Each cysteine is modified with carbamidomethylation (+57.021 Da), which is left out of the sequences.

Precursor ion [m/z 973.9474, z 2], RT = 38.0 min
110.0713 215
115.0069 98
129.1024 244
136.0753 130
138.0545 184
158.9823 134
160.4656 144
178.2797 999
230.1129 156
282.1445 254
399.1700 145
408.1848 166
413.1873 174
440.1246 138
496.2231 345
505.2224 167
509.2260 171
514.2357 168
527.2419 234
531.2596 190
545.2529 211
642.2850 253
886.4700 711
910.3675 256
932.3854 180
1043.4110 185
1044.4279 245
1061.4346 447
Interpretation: ETAKDEEEEPPSMTQLL - 0.60; something unlisted - 0.40
Neutral mass: 1945.880 Da
What each peak is: internal-PPS 282.1445, internal-PPSM 413.1873, internal-PPSMT 514.2357, b5-H2O 527.2419, b5 545.2529, y8 886.4700, b8 932.3854, b9-H2O 1043.4110, b9 1061.4346

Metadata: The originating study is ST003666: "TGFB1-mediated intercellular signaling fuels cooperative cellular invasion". The sample is from Homo sapiens. Conditions of this sample: material: conditioned medium; strain: leader subpopulation. Proteolysis: trypsin. Instrument and fragmentation method: Thermo Orbitrap Fusion Lumos Tribrid, HCD.